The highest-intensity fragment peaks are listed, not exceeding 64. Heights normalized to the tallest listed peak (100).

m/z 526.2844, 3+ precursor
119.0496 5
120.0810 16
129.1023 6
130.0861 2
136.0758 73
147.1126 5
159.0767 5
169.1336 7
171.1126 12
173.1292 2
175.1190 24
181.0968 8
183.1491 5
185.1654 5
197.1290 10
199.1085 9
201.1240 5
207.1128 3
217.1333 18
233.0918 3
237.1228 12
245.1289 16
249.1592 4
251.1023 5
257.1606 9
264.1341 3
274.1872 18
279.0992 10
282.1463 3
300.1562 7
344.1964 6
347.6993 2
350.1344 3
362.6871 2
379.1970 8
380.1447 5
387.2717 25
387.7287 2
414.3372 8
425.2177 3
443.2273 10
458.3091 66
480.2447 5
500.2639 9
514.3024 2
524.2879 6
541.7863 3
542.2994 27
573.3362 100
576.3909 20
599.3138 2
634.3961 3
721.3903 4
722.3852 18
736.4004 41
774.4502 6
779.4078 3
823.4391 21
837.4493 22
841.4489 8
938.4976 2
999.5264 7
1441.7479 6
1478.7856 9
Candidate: VPFPTPTTYDAIVR (prob. 0.99)
Modified residues: none | Monoisotopic mass: 1575.8297 Da | Protein: NADPH--cytochrome P450 reductase (cprA, A0A8S9A135) | Protein positions: 353-366 | Taxon: Sordaria macrospora | Measured neutral mass: 1575.831 Da
Assignments: Imm-F (120.0810); Imm-Y (136.0758); a2 (169.1336); int. PT-CO (171.1126); y1 (175.1190); int. PT-H2O (181.0968); b2 (197.1290); int. PT (199.1085); int. PF-CO (217.1333); int. PF (245.1289); int. YD-CO (251.1023); y2-NH3 (257.1606); y2 (274.1872); int. YD (279.0992); int. TPT-H2O (282.1463); int. TPT (300.1562); b3 (344.1964); int. YDA (350.1344); int. TYD (380.1447); y3 (387.2717); int. PFPT (443.2273); y4 (458.3091); a5 (514.3024); b5-H2O (524.2879); b5 (542.2994); y5 (573.3362); b7-H2O (722.3852); y6 (736.4004); b8-H2O (823.4391); y7 (837.4493); b8 (841.4489); y8 (938.4976)

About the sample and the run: The sample was sourced from Sordaria macrospora. Sample details: material: mycelium; medium: biomalt maize medium (BMM), liquid; time: 3 days growth; extract: anti-TagRFP-T pulldown, in-gel tryptic digest. Digestion protease: trypsin. Analysis was carried out on Q Exactive HF. Peaks come from MaxQuant's processed lists, in which most multiply charged fragments are given as 1+.